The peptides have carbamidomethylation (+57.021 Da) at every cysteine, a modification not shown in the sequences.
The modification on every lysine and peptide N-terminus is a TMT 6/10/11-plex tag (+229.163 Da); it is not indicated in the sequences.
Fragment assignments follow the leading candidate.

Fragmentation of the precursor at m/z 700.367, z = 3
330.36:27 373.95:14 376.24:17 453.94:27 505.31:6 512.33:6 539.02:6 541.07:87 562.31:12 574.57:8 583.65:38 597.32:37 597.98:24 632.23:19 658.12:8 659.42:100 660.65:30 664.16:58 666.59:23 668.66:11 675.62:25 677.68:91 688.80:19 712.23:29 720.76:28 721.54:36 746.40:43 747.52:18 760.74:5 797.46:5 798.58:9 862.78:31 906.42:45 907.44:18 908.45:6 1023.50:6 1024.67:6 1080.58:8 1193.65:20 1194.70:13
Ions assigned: y4 (659.42) | b10++ (677.68) | b8++ (541.07) | y6 (906.42) | y5 (746.40) | b9++ (597.32) | b14++ (862.78) | b11++ (720.76) | y4++ (330.36) | y6++ (453.94) | b9 (1193.65) | y10++ (632.23) | y6 M+1 (907.44) | y5 M+1 (747.52) | y1 (376.24) | y5++ (373.95) | b9 M+1 (1194.70) | y3 (562.31) | b8 (1080.58) | b7++ (512.33) | y8++ (539.02) | b7 (1023.50) | y2 (505.31)
Likeliest peptide: HEILDADGICSPGEK (0.99)
Modified residues: only the fixed ones; Molecular formula: C84[13C]8H149N21[15N]2O30S; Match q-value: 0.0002; From protein: DNA-directed RNA polymerase III subunit RPC2 (POLR3B, Q9NW08); Protein positions: 806-820; Measured neutral mass: 2098.079 Da

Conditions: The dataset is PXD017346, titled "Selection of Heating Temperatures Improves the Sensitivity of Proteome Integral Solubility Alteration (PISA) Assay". The analysed material came from Homo sapiens. The sample: material: cell line lysate. Digestion protease: trypsin. Instrument = Orbitrap Fusion; fragmentation = CID. Low-resolution MS/MS; allow 0.5 m/z on fragment masses.